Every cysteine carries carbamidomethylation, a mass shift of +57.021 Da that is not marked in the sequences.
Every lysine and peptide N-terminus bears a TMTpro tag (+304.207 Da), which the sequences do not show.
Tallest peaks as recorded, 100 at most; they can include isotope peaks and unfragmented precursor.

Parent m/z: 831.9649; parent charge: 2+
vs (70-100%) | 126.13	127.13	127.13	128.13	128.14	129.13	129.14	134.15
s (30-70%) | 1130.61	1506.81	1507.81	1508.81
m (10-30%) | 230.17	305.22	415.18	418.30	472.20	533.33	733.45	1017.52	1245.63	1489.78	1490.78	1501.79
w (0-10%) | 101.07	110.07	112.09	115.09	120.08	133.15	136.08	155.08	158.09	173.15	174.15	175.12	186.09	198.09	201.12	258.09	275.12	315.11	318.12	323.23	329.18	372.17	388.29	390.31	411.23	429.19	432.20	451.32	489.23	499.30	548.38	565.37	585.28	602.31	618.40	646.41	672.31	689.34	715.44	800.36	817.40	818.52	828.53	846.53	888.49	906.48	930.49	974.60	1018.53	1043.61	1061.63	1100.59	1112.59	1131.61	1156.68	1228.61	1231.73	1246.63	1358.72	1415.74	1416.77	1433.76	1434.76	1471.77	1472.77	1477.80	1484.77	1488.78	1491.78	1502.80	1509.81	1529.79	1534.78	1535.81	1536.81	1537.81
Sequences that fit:
- LDISIQSLGPCR - 99%
Modifications: only the fixed ones; Calculated mass: 1661.9095 Da; Mass error: +3.4 ppm; Matched intensity: 76%; Cleavages seen: 10 of 11; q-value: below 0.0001; Source protein: Agrin (Agrn, A2ASQ1); Location: 854-865; Precursor neutral mass: 1661.915 Da; Order not fixed by the main ion series: P10-C11
Labelled peaks:
reporter ion: 128.13
reporter ion: 134.15
reporter ion: 129.13
reporter ion: 127.13
reporter ion: 128.14
reporter ion: 127.13
reporter ion: 129.14
reporter ion: 126.13
y10: 1130.61
b2: 533.33
y4-NH3: 472.20
b4: 733.45
y11: 1245.63
y3-NH3: 415.18
y9: 1017.52
tag ion: 305.22
b1: 418.30
y4: 489.23
y1: 175.12
b3: 646.41
y10 iso1: 1131.61
a1: 390.31
y6: 689.34
y7: 817.40
y8: 930.49
b5: 846.53
b6: 974.60
y5: 602.31
b4-H2O: 715.44
y3: 432.20
reporter ion: 133.15
b7: 1061.63
int. GPC: 315.11
y5-NH3: 585.28
y10-H2O: 1112.59
y2-NH3: 318.12
y11-NH3: 1228.61
int. PC: 258.09
y1-NH3: 158.09
immonium Q: 101.07
b7-H2O: 1043.61
b5-H2O: 828.53
y11 iso1: 1246.63
immonium R-NH3: 112.09
b11-NH3 iso1: 1472.77
b11-NH3: 1471.77
int. SIQ: 329.18
int. IS: 201.12
b9: 1231.73
y9 iso1: 1018.53
int. GP: 155.08

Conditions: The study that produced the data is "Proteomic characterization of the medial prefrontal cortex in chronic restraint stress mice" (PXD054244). Sample organism: Mus musculus. The sample: material: medial prefrontal cortex. Enzyme used for proteolysis: trypsin. The data come from Orbitrap Fusion Lumos.